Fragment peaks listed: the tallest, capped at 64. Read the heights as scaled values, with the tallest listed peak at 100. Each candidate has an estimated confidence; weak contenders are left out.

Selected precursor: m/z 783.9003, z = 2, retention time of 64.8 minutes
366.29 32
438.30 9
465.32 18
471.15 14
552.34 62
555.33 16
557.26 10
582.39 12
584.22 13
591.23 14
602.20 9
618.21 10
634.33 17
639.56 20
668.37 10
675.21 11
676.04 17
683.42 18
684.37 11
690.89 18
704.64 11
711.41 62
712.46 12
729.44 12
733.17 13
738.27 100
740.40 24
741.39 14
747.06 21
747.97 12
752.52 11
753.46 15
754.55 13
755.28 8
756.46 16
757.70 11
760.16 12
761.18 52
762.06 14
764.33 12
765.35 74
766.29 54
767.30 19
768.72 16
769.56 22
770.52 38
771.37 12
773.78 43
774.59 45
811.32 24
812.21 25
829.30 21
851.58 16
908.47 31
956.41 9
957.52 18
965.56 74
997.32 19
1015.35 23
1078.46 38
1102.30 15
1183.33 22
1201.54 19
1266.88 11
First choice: SANSELGGIWSVGQR(+6.02)
Certainty: very strong, 99%
Other contenders: none found
Modifications: a heavy SILAC label on R15
Formula: C60[13C]6H105N21O23
Theoretical neutral mass: 1565.7893 Da
Intensity explained: 39%
Bond coverage: 9 of 14
From protein: COP9 signalosome complex subunit 8 (Cops8, Q8VBV7)
Species: Mus musculus
Stretches of unproven order: A2-E5, G13-R15
Annotation: 366.29 is y3, 465.32 is y4, 471.15 is b5-H2O, 552.34 is y5, 584.22 is b6-H2O, 602.20 is b6, 738.27 is y6, 740.40 is y14 2+, 774.59 is precursor-H2O 2+, 811.32 is b9-H2O, 829.30 is b9, 851.58 is y7, 908.47 is y8, 965.56 is y9, 1015.35 is b10, 1078.46 is y10, 1102.30 is b11, 1201.54 is b12

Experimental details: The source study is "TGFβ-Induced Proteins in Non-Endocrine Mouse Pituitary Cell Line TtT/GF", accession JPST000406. The sample under study is from Mus musculus. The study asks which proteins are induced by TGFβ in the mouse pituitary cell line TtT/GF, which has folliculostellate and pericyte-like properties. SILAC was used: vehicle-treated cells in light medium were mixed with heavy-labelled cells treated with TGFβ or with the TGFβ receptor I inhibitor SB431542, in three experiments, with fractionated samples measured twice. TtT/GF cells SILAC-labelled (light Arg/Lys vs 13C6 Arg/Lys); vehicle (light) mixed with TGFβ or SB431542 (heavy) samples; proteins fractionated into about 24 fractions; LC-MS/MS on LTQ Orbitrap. Conditions of this sample: strain: TtT/GF; material: cultured cells; silac mix: vehicle (light) and TGFβ (heavy); fraction: fraction 10. Protease for the digest: trypsin. Tandem mass spectra were obtained on LTQ Orbitrap. Fragment m/z values are accurate only to about 0.5.